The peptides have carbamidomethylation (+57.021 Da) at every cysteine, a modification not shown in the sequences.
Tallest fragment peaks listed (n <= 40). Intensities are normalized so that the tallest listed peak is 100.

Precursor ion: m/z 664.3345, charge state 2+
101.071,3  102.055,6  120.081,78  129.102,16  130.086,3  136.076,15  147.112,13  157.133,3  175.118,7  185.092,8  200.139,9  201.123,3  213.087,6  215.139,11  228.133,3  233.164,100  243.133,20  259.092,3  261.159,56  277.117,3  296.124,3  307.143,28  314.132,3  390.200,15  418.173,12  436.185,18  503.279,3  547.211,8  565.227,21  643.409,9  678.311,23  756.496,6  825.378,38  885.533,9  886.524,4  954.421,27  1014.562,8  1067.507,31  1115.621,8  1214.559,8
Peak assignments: 147.112: y1, 307.143: y2, 436.185: y3, 565.227: y4, 678.311: y5, 825.378: y6, 954.421: y7, 1067.507: y8, 261.159: b2, 129.102: y1-H2O, 130.086: y1-NH3, 418.173: y3-H2O, 547.211: y4-H2O, 233.164: a2, 215.139: LE-CO internal, 243.133: LE internal, 259.092: EE internal, 277.117: EF internal, 390.200: FLE internal, 503.279: LEFL internal, 102.055: imm(E), 120.081: imm(F)
Match: LFLEFLEECK
Conf.: near certain
Molecular formula: C62H94N12O18S
Calculated mass: 1326.6530 Da
Backbone bonds with an ion: 8 of 9
From protein: Maternal DNA replication licensing factor mcm6 (mmcm6, Q28CM3)
Organism: Xenopus tropicalis
Observed mass: 1326.654 Da
Residues whose order the peaks leave open: L1-F2

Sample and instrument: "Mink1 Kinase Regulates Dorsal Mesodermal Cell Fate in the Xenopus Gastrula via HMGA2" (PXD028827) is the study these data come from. Sample from Xenopus tropicalis. Conditions of this sample: material: whole embryo lysate, soluble fraction; genotype: wild type; treatment: uninjected control; time: stage 12. What were the spectra measured on? LTQ Orbitrap Elite.